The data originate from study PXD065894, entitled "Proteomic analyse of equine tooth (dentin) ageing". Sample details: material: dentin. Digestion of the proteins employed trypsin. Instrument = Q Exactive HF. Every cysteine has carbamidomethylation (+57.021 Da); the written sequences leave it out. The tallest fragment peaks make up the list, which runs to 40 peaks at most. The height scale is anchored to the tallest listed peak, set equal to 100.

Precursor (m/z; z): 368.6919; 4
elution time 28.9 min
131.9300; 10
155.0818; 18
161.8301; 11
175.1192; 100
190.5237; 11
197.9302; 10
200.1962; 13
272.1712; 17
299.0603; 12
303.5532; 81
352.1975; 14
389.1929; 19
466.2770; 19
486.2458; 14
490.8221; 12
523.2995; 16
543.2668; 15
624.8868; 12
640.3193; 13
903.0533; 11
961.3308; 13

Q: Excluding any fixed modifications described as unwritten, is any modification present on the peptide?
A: The answer is no.

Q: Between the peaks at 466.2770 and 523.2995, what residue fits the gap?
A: The spacing of 57.0225 matches glycine (G), whose residue mass is 57.0215.

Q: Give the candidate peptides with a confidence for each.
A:
* GPPPHGPPPDGPPPR | almost certain

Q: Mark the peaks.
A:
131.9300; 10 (?)
155.0818; 18 (b2)
161.8301; 11 (?)
175.1192; 100 (y1)
190.5237; 11 (?)
197.9302; 10 (?)
200.1962; 13 (?)
272.1712; 17 (y2)
299.0603; 12 (?)
303.5532; 81 (?)
352.1975; 14 (y3-NH3)
389.1929; 19 (PPHG internal)
466.2770; 19 (y4)
486.2458; 14 (b5)
490.8221; 12 (?)
523.2995; 16 (y5)
543.2668; 15 (b6)
624.8868; 12 (?)
640.3193; 13 (b7)
903.0533; 11 (?)
961.3308; 13 (?)

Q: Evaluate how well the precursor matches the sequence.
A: The mass error is +1.2 ppm, as the calculated m/z is 368.6915.

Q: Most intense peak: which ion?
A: m/z 175.1192 = y1; the last residue (R), charge 1+.

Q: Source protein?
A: Histidine-rich glycoprotein (hrg, A0A915VF08), residues 309 to 323.